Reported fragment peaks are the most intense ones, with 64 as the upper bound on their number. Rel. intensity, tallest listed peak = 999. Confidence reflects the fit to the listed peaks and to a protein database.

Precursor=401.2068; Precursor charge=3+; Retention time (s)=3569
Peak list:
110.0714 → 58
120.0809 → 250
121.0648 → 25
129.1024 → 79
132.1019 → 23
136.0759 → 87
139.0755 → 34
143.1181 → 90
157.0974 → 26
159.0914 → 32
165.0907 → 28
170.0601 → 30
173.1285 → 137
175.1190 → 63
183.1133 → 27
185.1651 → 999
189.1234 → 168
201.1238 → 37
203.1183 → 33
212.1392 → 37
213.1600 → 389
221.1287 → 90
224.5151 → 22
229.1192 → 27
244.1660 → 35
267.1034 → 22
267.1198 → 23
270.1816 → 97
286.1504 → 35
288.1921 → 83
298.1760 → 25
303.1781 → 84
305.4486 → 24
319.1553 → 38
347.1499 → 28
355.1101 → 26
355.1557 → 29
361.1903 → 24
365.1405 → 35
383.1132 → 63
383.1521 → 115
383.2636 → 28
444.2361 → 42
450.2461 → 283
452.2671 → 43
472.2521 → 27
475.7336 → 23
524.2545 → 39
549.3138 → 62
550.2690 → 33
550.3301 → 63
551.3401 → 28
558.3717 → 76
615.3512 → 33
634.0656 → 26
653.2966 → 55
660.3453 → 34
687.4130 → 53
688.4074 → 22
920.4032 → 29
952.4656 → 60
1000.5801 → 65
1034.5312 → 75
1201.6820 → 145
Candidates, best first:
1. KTMYEVFQR - secure
Modifications: none; Formula: C54H84N14O15S; Theoretical neutral mass: 1200.5961 Da; Mass error: +2.0 ppm; Explained intensity: 21%; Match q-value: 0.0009; Protein: Long-chain-fatty-acid--CoA ligase 5 (ACSL5, Q9ULC5); Location: 75-83
What each peak is: immonium F at 120.0809, immonium Y at 136.0759, y1 at 175.1190, b2-H2O at 212.1392, y2-NH3 at 286.1504, y2 at 303.1781, b3 at 361.1903, y3 at 450.2461, b4 at 524.2545, y4 at 549.3138, b5 at 653.2966, y5-H2O at 660.3453

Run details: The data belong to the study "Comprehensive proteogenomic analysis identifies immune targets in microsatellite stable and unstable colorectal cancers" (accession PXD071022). The sample comes from Homo sapiens. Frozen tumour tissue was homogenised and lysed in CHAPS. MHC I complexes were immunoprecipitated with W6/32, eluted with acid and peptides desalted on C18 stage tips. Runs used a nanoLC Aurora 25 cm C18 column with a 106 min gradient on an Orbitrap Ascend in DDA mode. Sample preparation did not include digestion with a protease. Acquisition was done on Orbitrap Ascend.